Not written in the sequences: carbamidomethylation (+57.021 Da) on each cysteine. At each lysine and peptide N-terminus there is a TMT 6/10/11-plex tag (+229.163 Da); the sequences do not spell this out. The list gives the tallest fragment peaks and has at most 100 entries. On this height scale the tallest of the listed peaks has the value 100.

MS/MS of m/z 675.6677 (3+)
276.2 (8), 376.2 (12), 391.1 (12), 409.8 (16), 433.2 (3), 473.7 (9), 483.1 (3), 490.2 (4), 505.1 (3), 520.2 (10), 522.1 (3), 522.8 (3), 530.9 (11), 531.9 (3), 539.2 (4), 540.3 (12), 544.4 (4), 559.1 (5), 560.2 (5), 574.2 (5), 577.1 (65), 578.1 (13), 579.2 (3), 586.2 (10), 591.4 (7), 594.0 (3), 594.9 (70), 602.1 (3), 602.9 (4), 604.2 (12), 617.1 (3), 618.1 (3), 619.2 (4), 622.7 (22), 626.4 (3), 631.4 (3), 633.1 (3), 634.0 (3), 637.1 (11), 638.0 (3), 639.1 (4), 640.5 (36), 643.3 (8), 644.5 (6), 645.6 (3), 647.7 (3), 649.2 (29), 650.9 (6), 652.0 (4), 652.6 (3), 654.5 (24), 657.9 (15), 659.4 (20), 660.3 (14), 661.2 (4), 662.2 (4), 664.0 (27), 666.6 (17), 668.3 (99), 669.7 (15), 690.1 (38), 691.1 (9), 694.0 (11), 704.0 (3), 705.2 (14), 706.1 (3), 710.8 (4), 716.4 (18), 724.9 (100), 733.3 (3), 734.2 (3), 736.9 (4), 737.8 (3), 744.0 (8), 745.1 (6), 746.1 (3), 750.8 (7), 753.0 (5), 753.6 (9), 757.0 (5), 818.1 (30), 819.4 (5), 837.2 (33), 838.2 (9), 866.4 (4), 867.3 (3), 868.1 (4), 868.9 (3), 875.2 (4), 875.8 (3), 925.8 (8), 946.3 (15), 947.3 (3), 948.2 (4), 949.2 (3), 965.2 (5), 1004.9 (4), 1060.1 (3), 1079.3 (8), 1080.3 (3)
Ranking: {"SQEMLQNQFIGEDTR": "very strong"}
Formula: C82[13C]4H138N23[15N]O30S; Backbone bonds with an ion: 11 of 14; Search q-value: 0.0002; Order not fixed by the main ion series: S1-E3, D13-T14
Ion assignments:
m/z 391.1: y3
m/z 520.2: y4
m/z 577.1: y5
m/z 690.1: y6
m/z 837.2: y7
m/z 965.2: y8
m/z 483.1: y8(2+)
m/z 1079.3: y9
m/z 540.3: y9(2+)
m/z 604.2: y10(2+)
m/z 574.2: b3
m/z 705.2: b4
m/z 946.3: b6
m/z 473.7: b6(2+)
m/z 530.9: b7(2+)
m/z 594.9: b8(2+)
m/z 668.3: b9(2+)
m/z 724.9: b10(2+)
m/z 753.6: b11(2+)
m/z 925.8: b14(2+)
m/z 559.1: y5-H2O
m/z 818.1: b12(2+) or b5
m/z 669.7: p-H2O(3+)
m/z 578.1: y5 M+1
m/z 691.1: y6 M+1
m/z 706.1: b4 M+1
m/z 838.2: y7 M+1
m/z 947.3: b6 M+1
m/z 1080.3: y9 M+1

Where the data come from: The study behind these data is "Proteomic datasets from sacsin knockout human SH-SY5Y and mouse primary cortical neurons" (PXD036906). The sample derives from Mus musculus. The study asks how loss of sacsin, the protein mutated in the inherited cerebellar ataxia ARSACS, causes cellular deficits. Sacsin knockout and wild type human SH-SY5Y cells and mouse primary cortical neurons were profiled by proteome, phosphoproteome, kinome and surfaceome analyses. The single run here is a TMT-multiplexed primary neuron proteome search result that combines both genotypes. Enzyme: trypsin. Fragmentation: CID. Fragments were measured at unit resolution, so match them within 0.5 m/z.